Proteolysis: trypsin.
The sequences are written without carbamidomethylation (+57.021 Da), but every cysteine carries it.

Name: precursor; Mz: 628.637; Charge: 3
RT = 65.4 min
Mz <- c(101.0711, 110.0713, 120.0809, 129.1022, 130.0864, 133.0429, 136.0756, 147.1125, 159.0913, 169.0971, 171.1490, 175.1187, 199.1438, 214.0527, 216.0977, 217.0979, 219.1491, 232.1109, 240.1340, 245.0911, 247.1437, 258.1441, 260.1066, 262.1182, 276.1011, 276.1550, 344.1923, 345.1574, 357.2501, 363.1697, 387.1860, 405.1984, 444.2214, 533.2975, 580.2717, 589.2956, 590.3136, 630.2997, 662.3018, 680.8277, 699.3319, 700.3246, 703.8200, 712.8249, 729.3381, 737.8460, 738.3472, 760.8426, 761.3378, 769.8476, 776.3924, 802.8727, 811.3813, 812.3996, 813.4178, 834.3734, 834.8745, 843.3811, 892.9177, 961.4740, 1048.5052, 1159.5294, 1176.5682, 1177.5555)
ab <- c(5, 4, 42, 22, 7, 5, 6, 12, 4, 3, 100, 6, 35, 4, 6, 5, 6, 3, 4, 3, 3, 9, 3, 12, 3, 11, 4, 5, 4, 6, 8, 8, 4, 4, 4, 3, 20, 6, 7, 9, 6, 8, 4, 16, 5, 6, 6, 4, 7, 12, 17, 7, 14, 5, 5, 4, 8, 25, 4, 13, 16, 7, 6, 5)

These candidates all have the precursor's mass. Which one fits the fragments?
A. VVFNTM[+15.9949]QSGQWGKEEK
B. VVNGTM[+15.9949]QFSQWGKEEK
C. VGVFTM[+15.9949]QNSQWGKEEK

Chosen: A (VVFNTM[+15.9949]QSGQWGKEEK). Matched b and y ions by option: 15 for A, 9 for B and 7 for C.

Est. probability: 99%
Annotated peaks: 101.0711 [Q immonium] | 120.0809 [F immonium] | 129.1022 [y1-H2O] | 130.0864 [y1-NH3] | 147.1125 [y1] | 159.0913 [W immonium] | 171.1490 [a2] | 199.1438 [b2] | 216.0977 [internal NT] | 219.1491 [internal VF-CO] | 247.1437 [internal VF] | 258.1441 [y2-H2O] | 262.1182 [internal FN] | 276.1011 [internal M[+15.9949]Q] | 276.1550 [y2] | 387.1860 [y3-H2O] | 405.1984 [y3] | 533.2975 [y4] | 580.2717 [y10-NH3++] | 590.3136 [y5] | 630.2997 [y11-CH4SO++] | 662.3018 [y11++] | 680.8277 [y12-CH4SO++] | 703.8200 [y12-H2O++] | 712.8249 [y12++] | 737.8460 [y13-CH4SO++] | 738.3472 [y13-CH4SO++ isotope] | 760.8426 [y13-H2O++] | 761.3378 [y13-NH3++] | 769.8476 [y13++] | 776.3924 [y6] | 811.3813 [y14-CH4SO++] | 834.3734 [y14-H2O++] | 834.8745 [y14-NH3++] | 843.3811 [y14++] | 892.9177 [y15++] | 961.4740 [y8] | 1048.5052 [y9] | 1159.5294 [y10-NH3] | 1176.5682 [y10]